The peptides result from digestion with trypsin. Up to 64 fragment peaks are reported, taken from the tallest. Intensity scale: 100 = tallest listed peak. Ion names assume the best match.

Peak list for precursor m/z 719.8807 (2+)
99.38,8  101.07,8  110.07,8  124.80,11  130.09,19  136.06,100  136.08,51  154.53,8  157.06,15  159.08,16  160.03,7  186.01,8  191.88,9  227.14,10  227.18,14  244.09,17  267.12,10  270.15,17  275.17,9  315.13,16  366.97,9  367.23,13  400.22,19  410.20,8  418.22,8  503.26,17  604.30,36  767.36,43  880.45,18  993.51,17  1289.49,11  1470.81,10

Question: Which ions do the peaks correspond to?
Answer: 275.17: y2 +QK, 503.26: y4 +NN, 604.30: y5 +T, 767.36: y6 +Y, 880.45: y7 +L, 159.08: b2 +AS, 130.09: y1-NH3, 315.13: b4-H2O, 101.07: immonium Q, 136.08: immonium Y

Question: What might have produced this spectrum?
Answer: {"ASSSLLLYTNNQK": "confident"}